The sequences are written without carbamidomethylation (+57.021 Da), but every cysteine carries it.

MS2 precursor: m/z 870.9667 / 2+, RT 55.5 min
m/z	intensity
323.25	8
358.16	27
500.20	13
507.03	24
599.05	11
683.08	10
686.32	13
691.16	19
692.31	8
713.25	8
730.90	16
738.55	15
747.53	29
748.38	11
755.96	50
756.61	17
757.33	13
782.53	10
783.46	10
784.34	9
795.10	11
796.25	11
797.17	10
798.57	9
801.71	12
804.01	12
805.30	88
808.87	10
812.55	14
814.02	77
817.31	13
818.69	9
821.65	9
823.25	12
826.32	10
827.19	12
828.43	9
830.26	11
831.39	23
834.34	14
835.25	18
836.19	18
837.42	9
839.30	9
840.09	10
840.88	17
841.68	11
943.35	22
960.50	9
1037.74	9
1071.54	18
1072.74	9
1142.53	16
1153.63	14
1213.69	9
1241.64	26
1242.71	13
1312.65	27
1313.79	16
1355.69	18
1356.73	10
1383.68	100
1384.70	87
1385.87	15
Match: DDEAVRSGLKAVAAPKN
Probability: 99%
Modified residues: none; Molecular formula: C73H125N23O26; Cleavages seen: 10 of 16; From protein: Eukaryotic translation initiation factor 3 subunit F (eif3f, O43060); Protein's organism: Schizosaccharomyces pombe; Stretches of unproven order: E3-R6, S7-G8, P15-K16
Labelled peaks: y3 358.16 | y5 500.20 | b6 686.32 | y15++ 755.96 | y8 798.57 | b16++ 805.30 | b8 830.26 | b9 943.35 | b10 1071.54 | b10 isotope 1072.74 | b11 1142.53 | b12 1241.64 | b12 isotope 1242.71 | b13 1312.65 | b13 isotope 1313.79 | a14 1355.69 | b14 1383.68 | b14 isotope 1384.70

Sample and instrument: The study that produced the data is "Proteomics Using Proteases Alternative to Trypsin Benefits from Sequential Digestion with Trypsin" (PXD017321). The material is from Schizosaccharomyces pombe OY26. Sample details: strain: oy26; material: whole cell lysate; extract: in-gel digest with AspN. Digest: Asp-N. For these measurements the instrument was LTQ Orbitrap Elite and fragmentation was done by CID. Fragment m/z values are accurate only to about 0.5.